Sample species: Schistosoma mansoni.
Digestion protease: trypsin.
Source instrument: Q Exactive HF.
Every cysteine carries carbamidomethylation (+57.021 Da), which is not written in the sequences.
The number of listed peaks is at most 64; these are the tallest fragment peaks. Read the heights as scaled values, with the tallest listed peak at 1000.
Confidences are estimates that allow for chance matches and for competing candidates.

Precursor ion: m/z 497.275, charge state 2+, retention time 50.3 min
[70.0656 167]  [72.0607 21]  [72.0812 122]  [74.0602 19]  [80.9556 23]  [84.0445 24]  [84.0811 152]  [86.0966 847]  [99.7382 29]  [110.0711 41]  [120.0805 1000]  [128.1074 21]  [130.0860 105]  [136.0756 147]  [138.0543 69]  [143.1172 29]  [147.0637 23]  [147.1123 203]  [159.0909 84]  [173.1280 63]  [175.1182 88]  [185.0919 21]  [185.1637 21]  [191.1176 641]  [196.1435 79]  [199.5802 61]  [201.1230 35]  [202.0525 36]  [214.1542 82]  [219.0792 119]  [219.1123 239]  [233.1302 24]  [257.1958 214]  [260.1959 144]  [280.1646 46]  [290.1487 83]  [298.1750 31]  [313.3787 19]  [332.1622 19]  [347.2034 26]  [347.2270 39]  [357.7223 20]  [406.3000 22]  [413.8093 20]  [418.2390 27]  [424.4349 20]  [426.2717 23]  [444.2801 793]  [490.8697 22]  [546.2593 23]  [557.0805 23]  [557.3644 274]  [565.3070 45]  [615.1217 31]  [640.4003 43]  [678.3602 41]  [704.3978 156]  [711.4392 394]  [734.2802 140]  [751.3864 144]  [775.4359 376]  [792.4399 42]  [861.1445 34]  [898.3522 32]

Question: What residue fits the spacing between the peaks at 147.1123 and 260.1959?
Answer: Here the gap is 113.0836, a match for leucine or isoleucine (L/I) with its residue mass of 113.0841.

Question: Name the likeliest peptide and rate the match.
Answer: AFAM(ox)IPSLK
P(correct): 99%
Competing matches: n/a

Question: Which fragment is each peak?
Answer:
| m/z | ion |
|---|---|
| 70.0656 | immonium P |
| 84.0811 | immonium K-17 |
| 86.0966 | immonium L/I |
| 120.0805 | immonium F |
| 130.0860 | y(1)-17 |
| 147.1123 | y(1) |
| 173.1280 | int(SL-28) |
| 185.0919 | int(PS) |
| 191.1176 | a(2) |
| 201.1230 | int(SL) |
| 219.0792 | int(AM(ox)) |
| 219.1123 | b(2) |
| 260.1959 | y(2) |
| 280.1646 | int(IPS-18) |
| 290.1487 | b(3) |
| 298.1750 | int(IPS) |
| 332.1622 | int(AM(ox)I) |
| 347.2270 | y(3) |
| 426.2717 | y(4)-18 |
| 444.2801 | y(4) |
| 557.3644 | y(5) |
| 640.4003 | y(6)-64 |
| 704.3978 | y(6) |
| 711.4392 | y(7)-64 |
| 775.4359 | y(7) |

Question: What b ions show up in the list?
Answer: b2 and b3.

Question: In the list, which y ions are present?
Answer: y1, y2, y3, y4, y5, y6 and y7.

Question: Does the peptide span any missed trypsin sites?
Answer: No site was missed.

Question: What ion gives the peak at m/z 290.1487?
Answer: m/z 290.1487 is due to b(3), that is, the first 3 residues (AFA), charge 1+.